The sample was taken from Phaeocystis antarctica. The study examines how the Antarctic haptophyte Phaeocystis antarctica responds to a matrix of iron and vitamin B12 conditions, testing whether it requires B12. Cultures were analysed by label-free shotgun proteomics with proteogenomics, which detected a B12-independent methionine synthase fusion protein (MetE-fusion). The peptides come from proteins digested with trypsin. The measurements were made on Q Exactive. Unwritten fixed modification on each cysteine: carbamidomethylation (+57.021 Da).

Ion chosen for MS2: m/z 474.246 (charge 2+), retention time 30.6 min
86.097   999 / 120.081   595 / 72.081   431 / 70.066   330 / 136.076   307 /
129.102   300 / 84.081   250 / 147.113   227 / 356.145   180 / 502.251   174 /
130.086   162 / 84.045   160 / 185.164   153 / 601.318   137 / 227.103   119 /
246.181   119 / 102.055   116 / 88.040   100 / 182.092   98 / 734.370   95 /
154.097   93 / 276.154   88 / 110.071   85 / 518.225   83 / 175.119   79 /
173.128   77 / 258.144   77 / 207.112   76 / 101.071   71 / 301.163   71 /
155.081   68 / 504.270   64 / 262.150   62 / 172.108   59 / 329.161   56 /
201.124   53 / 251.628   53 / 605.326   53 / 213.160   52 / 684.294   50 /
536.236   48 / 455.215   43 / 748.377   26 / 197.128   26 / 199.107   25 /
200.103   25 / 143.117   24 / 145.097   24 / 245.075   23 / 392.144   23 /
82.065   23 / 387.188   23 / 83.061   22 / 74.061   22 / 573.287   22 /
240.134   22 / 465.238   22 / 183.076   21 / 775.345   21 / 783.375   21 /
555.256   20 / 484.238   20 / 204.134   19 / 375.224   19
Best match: QAFPEEVK
Assignment confidence: very high, 99%
Formula: C43H66N10O14; Monoisotopic mass: 946.4760 Da; Matched intensity: 52%; Backbone bonds with an ion: 6 of 7; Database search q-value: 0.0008; From protein: 50S ribosomal protein L10 (PANT1444_LOCUS6068, A0A7S0HIH1); Location: 98-105; Species: Phaeocystis antarctica; Order taken from the database: Q1-A2
Matched peaks:
70.07,immonium P
72.08,immonium V
84.05,immonium E-H2O
84.08,immonium K-NH3
101.07,a1
102.06,immonium E
120.08,immonium F
129.10,y1-H2O
130.09,y1-NH3
147.11,y1
172.11,a2
182.09,b2-H2O
183.08,b2-NH3
200.10,b2
246.18,y2
301.16,y5++
329.16,b3-H2O
356.15,internal-PEE
375.22,y3
455.22,internal-PEEV
465.24,p-H2O++
504.27,y4
555.26,b5-H2O
601.32,y5
684.29,b6-H2O